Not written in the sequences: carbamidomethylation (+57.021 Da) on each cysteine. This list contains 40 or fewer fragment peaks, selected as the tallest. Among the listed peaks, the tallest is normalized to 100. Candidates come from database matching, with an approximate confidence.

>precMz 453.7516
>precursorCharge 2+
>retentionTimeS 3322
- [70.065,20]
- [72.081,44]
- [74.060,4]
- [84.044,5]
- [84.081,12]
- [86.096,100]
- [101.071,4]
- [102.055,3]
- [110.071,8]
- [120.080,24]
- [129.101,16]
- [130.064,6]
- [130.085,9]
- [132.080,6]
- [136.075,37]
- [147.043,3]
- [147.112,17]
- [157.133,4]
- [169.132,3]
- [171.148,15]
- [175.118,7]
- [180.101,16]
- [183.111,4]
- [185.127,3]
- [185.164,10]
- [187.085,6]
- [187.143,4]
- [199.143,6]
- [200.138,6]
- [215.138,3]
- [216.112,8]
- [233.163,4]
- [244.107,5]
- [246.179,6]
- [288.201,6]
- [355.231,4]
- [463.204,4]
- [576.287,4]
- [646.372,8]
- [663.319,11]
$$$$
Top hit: LM[Oxidation]SALEVK 0.90
Elemental formula: C39H71N9O13S; Theoretical neutral mass: 905.4892 Da; Precursor mass error: -0.6 ppm; Backbone bonds with an ion: 3 of 7; Protein: Desmoplakin b (LOC115591463, A0A671W225); Observed mass: 905.489 Da; Order not fixed by the main ion series: L1-M2, S3-E6
Assignments: 72.081 = imm(V); 84.044 = imm(E-H2O); 84.081 = imm(K-NH3); 86.096 = imm(L/I); 102.055 = imm(E); 129.101 = y1-H2O; 130.085 = y1-NH3; 147.112 = y1; 246.179 = y2; 646.372 = y6

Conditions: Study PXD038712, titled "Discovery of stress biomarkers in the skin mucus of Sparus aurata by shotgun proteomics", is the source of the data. The biological source of the sample is Sparus aurata. Conditions of this sample: material: skin mucus; treatment: repeated net-handling. Proteins were cut into peptides with trypsin. Run on Q Exactive.